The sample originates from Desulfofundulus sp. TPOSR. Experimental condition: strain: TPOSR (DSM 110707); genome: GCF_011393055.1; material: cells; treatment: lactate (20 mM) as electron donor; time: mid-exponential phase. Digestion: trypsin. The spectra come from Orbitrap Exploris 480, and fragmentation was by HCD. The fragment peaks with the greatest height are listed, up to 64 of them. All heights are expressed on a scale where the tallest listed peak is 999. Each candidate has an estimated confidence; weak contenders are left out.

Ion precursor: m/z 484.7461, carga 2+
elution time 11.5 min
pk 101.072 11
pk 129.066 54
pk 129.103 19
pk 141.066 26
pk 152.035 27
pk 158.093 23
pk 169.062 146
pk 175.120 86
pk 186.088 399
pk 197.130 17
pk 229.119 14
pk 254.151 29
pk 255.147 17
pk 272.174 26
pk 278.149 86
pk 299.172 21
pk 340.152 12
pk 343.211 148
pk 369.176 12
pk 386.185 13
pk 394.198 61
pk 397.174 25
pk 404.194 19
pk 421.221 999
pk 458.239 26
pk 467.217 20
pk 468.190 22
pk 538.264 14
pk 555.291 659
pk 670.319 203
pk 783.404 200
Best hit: GQIDPDAPR [firm]
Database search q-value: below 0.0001 | Protein: Probable membrane transporter protein (SAMN02745219_00146, A0A1M6AHI6) | Measured neutral mass: 967.478 Da | Stretches of unproven order: G1-Q2
Interpreted peaks: 101.072 [imm. Q], 158.093 [a(2)], 169.062 [b(2)-NH3], 175.120 [y(1)], 186.088 [b(2)], 229.119 [int(ID)], 255.147 [y(2)-NH3], 272.174 [y(2)], 278.149 [y(5)++], 299.172 [b(3)], 343.211 [y(3)], 397.174 [b(4)-NH3], 458.239 [y(4)], 538.264 [y(5)-NH3], 555.291 [y(5)], 670.319 [y(6)], 783.404 [y(7)]